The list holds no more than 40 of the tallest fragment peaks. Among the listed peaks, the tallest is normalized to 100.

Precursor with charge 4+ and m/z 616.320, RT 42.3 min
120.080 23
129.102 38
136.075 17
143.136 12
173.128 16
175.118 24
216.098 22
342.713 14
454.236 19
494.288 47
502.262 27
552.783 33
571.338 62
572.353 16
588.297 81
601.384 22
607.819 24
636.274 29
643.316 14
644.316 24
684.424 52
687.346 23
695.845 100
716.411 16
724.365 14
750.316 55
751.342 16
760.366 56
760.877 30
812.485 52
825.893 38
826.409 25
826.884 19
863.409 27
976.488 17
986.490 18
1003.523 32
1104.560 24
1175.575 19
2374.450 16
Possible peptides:
#1 KLESLLQMESQATSEADKAQVR, probability 0.99
Modifications: none
Formula: C102H176N30O38S
Cleavages seen: 11 of 21
Protein: Importin N-terminal domain-containing protein (imb-1, Q9BIB8)
Protein positions: 565-586
Measured neutral mass: 2461.251 Da
Order not shown by the fragments: K1-L5, S10-Q11, S14-A16, K18-V21
Peaks accounted for: [(175.118, "y1"), (216.098, "internal SQ"), (342.713, "b6²⁺"), (502.262, "y9²⁺"), (552.783, "y10²⁺"), (571.338, "b5"), (588.297, "y11²⁺"), (601.384, "y5"), (643.316, "y12-H2O²⁺"), (684.424, "b6"), (687.346, "y13-NH3²⁺"), (695.845, "y13²⁺"), (716.411, "y6"), (760.366, "y14²⁺"), (812.485, "b7"), (825.893, "y15²⁺"), (986.490, "y9-NH3"), (1003.523, "y9"), (1104.560, "y10")]

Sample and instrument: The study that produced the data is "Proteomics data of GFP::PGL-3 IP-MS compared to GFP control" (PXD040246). The material is from Caenorhabditis elegans. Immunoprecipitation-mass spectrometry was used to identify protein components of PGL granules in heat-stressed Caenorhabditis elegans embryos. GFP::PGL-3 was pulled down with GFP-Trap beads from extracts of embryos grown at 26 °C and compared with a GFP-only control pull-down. Recorded for this sample: material: embryos; treatment: heat stress (26 °C); extract: GFP-Trap immunoprecipitation. Digestion: trypsin. Instrument: Orbitrap Exploris 480 (fragmentation by HCD).